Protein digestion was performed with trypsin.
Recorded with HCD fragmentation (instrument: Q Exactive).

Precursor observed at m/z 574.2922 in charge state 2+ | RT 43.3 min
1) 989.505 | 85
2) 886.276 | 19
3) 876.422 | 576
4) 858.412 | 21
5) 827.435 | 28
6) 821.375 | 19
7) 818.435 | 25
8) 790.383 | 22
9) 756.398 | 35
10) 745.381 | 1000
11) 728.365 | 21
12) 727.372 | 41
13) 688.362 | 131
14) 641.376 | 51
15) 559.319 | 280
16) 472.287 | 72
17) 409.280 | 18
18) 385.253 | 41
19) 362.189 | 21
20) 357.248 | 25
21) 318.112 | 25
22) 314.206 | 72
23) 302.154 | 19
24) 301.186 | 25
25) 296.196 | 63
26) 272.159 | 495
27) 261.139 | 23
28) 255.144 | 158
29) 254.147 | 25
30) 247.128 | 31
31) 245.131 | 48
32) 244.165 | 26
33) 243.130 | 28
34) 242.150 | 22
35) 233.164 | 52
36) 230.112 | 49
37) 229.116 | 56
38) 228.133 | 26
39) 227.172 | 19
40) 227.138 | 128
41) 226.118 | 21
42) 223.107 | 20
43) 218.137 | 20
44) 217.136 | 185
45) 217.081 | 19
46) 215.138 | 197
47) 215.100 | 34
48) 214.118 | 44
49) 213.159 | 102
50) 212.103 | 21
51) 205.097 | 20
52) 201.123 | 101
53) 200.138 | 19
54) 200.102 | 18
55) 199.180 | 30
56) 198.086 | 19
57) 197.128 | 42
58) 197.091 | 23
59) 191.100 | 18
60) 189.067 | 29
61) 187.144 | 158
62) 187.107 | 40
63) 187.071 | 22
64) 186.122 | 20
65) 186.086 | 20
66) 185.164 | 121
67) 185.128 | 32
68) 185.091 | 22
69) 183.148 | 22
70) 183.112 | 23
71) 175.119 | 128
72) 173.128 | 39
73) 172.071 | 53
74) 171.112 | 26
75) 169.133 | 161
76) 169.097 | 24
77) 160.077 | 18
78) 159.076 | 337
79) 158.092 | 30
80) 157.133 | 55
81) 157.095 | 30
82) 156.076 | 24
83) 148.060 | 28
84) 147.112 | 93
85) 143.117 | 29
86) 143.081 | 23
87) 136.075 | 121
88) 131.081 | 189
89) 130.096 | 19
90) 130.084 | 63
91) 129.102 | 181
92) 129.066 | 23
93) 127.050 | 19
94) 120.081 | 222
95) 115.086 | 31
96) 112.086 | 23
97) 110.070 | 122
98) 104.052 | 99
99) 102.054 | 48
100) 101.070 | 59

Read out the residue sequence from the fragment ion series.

Precursor at m/z 574.2922 and 2+, hence neutral mass 1146.570 Da.

y ladder from the C-terminus, baseline water + proton = 19.018:
y1 175.119: +156.101 = R
y3 385.253: +210.134 = a mass that would fit L/I + P
y4 472.287: +87.034 = S
y5 559.319: +87.032 = S
y6 688.362: +129.043 = E
y7 745.381: +57.019 = G
y9 989.505: +244.124 = a mass that would fit F + P, or L/I + M
The last y ion falls 158.07 short of MH+, which corresponds to a mass that would fit A + S, or G + T

b ladder from the N-terminus, baseline proton = 1.007:
b2 159.076: +158.069 = a mass that would fit A + S, or G + T
b3 272.159: +113.083 = L/I

Given the precursor mass, the b ion at 272.159 and the y ion at 745.381 break bonds that are 131.04 apart: M

From these steps alone: [158.069]LMGESS[210.134]R. L stands for leucine or isoleucine, which have the same mass.

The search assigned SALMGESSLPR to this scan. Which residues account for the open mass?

158.069: SA, 158.069 by calculation
210.134: LP, 210.137 by calculation
The peptide's calculated mass is 1146.570 Da.

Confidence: very strong
Assignments: Imm-E at 102.05, Imm-M at 104.05, Imm-R-NH3 at 112.09, a2 at 131.08, int. AL-CO at 157.13, y1-NH3 at 158.09, b2 at 159.08, b2 iso1 at 160.08, int. SL-CO at 173.13, y1 at 175.12, int. SL-H2O at 183.11, int. AL at 185.13, int. GE at 187.07, int. SL at 201.12, int. ES at 217.08, int. LM-CO at 217.14, int. LM-CO iso1 at 218.14, a3 at 244.17, int. LM at 245.13, b3-H2O at 254.15, y2-NH3 at 255.14, b3 at 272.16, int. LMG at 302.15, int. MGE at 318.11, y3 at 385.25, y4 at 472.29, y5 at 559.32, y6 at 688.36, y7-H2O at 727.37, y7 at 745.38, y9 at 989.51